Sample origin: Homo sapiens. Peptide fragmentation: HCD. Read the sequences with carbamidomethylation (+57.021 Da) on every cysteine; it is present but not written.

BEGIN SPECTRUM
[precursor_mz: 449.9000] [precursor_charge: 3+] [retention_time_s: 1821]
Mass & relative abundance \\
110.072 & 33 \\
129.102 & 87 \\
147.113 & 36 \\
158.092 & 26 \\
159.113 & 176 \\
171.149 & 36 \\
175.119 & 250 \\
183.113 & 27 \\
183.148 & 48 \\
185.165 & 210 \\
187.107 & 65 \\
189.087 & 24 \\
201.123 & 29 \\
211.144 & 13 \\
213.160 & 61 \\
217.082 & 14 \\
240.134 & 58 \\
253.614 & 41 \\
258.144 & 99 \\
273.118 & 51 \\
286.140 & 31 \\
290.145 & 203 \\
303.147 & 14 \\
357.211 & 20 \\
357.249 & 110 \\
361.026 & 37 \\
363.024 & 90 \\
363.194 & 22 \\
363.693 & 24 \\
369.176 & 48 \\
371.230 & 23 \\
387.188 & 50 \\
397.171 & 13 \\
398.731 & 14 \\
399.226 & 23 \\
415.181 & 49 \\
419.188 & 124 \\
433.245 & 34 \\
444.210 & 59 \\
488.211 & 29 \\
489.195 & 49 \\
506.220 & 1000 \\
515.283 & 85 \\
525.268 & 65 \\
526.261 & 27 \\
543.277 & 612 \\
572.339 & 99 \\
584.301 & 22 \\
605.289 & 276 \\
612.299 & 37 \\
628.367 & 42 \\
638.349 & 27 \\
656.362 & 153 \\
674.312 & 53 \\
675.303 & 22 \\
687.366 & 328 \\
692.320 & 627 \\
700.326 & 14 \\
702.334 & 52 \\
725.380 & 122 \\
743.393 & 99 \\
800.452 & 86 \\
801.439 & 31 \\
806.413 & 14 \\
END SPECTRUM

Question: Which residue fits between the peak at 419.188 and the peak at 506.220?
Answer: The gap comes to 87.032. The residue that fits is serine (S), residue mass 87.032.

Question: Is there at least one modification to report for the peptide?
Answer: Negative.

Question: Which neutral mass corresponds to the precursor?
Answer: Using (m/z − 1.00728) × 3, the mass is 1346.678 Da.

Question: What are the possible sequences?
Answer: KEEGVISVSEDR
Certainty: fairly high

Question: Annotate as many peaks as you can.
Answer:
158.092 y1-NH3
159.113 int SV-CO
175.119 y1
183.113 int IS-H2O
185.165 int VI-CO
187.107 int SV
189.087 int SE-CO
201.123 int IS
213.160 int VI
217.082 int SE
240.134 b2-H2O
253.614 y4++
258.144 b2
273.118 y2-NH3
286.140 int EGV
290.145 y2
303.147 y5++
357.211 int GVIS
363.194 b7-H2O++
369.176 b3-H2O
387.188 b3
399.226 int EGVI
415.181 int EEGV
419.188 y3
444.210 b4
488.211 y4-H2O
489.195 y4-NH3
506.220 y4
515.283 a5
525.268 b5-H2O
543.277 b5
605.289 y5
628.367 a6
638.349 b6-H2O
656.362 b6
674.312 y6-H2O
692.320 y6
725.380 b7-H2O
743.393 b7

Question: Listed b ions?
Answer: b2, b3, b4, b5, b6 and b7.

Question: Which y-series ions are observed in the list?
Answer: y1, y2, y3, y4, y5 and y6.

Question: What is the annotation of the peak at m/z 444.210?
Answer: The identity of the m/z 444.210 peak is b4: the first 4 residues (KEEG), charge 1+.

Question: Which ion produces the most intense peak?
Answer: Identity of m/z 506.220: y4 - the last 4 residues (SEDR), charge 1+.